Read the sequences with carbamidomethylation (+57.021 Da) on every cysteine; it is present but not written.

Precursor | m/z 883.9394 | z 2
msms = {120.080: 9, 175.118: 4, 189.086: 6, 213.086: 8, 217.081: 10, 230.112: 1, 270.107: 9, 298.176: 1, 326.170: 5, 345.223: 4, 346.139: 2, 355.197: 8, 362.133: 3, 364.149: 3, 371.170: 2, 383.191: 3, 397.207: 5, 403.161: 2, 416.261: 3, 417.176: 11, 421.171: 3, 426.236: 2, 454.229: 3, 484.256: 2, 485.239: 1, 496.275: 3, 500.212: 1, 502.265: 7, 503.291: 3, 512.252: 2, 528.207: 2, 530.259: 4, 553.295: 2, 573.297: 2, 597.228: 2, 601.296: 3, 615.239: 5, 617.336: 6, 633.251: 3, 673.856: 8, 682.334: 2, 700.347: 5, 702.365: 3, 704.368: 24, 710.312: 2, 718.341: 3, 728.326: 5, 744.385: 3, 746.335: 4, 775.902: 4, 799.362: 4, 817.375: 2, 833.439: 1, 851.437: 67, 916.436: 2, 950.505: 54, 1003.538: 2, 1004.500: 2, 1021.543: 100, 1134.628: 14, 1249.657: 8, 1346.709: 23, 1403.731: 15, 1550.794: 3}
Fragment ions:
175.118: y1 +R
345.223: y3 +GL
416.261: y4 +A
503.291: y5 +S
617.336: y6 +N
704.368: y7 +S
851.437: y8 +F
950.505: y9 +V
1021.543: y10 +A
1134.628: y11 +I
1249.657: y12 +D
1346.709: y13 +P
673.856: y13 2+
1403.731: y14 +G
702.365: y14 2+
1550.794: y15 +F
775.902: y15 2+
217.081: b2 +SE
364.149: b3 +F
421.171: b4 +G
633.251: b6 +PD
746.335: b7 +I
817.375: b8 +A
916.436: b9 +V
1003.538: y10-H2O
502.265: y10-H2O 2+
346.139: b3-H2O
403.161: b4-H2O
500.212: b5-H2O
615.239: b6-H2O
728.326: b7-H2O
799.362: b8-H2O
189.086: a2
718.341: a7
213.086: int(PD)
270.107: int(GPD)
326.170: int(PDI)
383.191: int(GPDI)
397.207: int(PDIA)
417.176: int(FGPD)
496.275: int(PDIAV)
120.080: imm(F)
Match: SEFGPDIAVFSNSAGLR (confidence 0.99)
Chemical formula: C78H119N21O26 | Share of listed intensity explained: 89% | Bonds covered: 14 of 16 | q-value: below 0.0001 | From protein: Phosphatidylglycerophosphatase (KIW84_053241, A0A9D5AG22) | Location: 218-234 | Observed mass: 1765.864 Da | Residues the ladder does not order: S1-E2, G15-L16

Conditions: Sample source (organism): Lathyrus oleraceus. The sample: material: chloroplast membrane fraction; extract: sucrose gradient membrane fraction, in-gel tryptic digest. Cleaved with trypsin. Measured on Orbitrap Eclipse.